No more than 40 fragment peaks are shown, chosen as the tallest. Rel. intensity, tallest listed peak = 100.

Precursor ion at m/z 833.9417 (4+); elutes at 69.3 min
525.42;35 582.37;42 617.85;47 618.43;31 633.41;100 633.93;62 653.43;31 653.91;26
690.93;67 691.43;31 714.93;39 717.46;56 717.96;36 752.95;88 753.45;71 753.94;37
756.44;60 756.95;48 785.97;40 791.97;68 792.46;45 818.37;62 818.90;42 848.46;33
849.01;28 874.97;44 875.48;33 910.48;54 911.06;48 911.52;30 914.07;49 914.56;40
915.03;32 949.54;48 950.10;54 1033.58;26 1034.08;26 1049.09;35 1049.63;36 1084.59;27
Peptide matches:
1) [TMT6plex]-DQLEAHIQAAQAMLAMDTDETSK[TMT6plex]K[TMT6plex] (0.99)
Precursor error: +0.5 ppm
Backbone bonds with an ion: 9 of 23
Neutral mass: 3331.738 Da
Ions assigned: 618.43 is b9^2; 633.93 is y13^3 or y7^2; 653.91 is b10^2; 753.45 is b12^2; 818.90 is b13^2; 849.01 is y11^2; 875.48 is b14^2; 911.06 is b15^2; 914.56 is y12^2; 950.10 is y13^2; 1033.58 is y5-NH3; 1034.08 is b17^2; 1049.63 is y15^2; 1084.59 is b18^2

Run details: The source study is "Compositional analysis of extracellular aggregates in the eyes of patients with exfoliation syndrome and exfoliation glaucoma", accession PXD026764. The origin of the sample is Homo sapiens. Experimental condition: material: lens capsule; fraction: 29% acetonitrile elution step. Proteins were digested with trypsin. Spectra were recorded on Orbitrap Fusion using CID fragmentation. MS2 resolution: low (0.5 m/z tolerance).